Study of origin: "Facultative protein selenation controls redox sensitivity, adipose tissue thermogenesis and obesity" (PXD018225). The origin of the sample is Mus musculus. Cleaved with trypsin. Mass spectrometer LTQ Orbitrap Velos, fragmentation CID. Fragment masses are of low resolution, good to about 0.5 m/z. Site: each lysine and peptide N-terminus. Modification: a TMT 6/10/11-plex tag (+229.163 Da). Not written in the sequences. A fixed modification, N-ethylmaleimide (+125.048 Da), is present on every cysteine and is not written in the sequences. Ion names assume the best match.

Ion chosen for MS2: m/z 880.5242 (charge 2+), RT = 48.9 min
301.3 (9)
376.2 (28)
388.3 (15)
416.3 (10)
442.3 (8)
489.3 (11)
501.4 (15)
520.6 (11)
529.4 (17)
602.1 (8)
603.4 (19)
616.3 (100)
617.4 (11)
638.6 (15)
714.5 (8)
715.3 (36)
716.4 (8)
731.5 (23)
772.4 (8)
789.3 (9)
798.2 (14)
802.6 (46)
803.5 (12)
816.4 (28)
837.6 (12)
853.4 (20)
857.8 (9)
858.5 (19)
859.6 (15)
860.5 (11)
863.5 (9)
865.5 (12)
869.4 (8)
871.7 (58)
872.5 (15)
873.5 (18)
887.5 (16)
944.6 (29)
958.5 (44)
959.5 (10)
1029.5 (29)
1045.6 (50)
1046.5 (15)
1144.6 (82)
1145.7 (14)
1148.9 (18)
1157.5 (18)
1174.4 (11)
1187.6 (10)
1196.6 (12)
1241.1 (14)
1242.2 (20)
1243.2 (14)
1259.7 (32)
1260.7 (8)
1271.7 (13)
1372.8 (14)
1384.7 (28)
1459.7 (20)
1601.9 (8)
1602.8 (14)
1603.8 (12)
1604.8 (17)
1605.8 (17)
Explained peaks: b4+ 616.3; y9+ 1144.6; prec-H2O++ 871.7; y8+ 1045.6; y5+ 802.6; b8+ 958.5; b5+ 715.3; y10+ 1259.7; y7+ 944.6; b9+ 1029.5; b12+ 1384.7; b6+ 816.4; y1+ 376.2; y4+ 731.5; y12+ 1459.7; y3+ 603.4; y6+ 873.5; b10+ 1157.5; b7+ 887.5; y8+ isotope 1046.5; b3+ 501.4; b2+ 388.3; y9+ isotope 1145.7; y11+ 1372.8; b11+ 1271.7; y5+ isotope 803.5; y2+ 489.3; b4+ isotope 617.4; b8+ isotope 959.5; y10+ isotope 1260.7; b7-H2O+ 869.4; y4-NH3+ 714.5; b5+ isotope 716.4
Candidate sequences:
1. ASIDVTAAAQNIK (prob. 99%)
PTMs: only the fixed ones | Chemical formula: C71[13C]8H136N18[15N]2O24 | Calculated mass: 1759.0245 Da | Error: +5.3 ppm | Matched intensity: 68% | Cleavages seen: 12 of 12 | Observed mass: 1759.034 Da